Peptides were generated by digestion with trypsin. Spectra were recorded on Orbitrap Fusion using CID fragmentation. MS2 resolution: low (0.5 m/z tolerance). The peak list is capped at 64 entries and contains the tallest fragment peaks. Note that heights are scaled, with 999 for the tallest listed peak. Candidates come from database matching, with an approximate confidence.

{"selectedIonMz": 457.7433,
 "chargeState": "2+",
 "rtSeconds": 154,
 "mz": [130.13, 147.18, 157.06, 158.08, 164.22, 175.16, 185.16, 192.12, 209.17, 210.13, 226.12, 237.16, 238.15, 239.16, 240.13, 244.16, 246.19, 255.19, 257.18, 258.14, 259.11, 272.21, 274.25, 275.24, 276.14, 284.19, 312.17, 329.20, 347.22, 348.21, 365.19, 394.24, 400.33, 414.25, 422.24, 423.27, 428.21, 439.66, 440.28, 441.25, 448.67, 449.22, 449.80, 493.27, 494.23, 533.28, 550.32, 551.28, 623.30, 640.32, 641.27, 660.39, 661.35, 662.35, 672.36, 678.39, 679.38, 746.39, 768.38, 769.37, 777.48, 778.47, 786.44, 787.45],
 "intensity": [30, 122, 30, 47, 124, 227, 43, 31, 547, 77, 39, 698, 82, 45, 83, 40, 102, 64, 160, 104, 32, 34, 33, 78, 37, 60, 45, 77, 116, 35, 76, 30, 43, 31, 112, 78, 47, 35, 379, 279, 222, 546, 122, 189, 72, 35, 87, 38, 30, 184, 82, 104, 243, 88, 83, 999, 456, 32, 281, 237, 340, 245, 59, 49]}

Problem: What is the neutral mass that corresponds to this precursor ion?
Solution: 913.472 Da, from (m/z − 1.00728) × 2.

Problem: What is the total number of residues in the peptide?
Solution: It contains 7 residues.

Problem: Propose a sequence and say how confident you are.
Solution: HVQQFQK (very strong, 99%)

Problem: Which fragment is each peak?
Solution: 130.13: y1-17; 147.18: y1; 209.17: a2; 237.16: b2; 257.18: y2-18; 275.24: y2; 347.22: b3-18; 365.19: b3; 422.24: y3; 449.22: precursor-18^2+; 493.27: b4; 494.23: b4 13C; 533.28: y4-17; 550.32: y4; 551.28: y4 13C; 623.30: b5-17; 640.32: b5; 641.27: b5 13C; 660.39: y5-18; 661.35: y5-17; 662.35: y5-17 13C; 678.39: y5; 679.38: y5 13C; 768.38: b6; 777.48: y6

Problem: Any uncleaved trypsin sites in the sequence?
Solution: None present.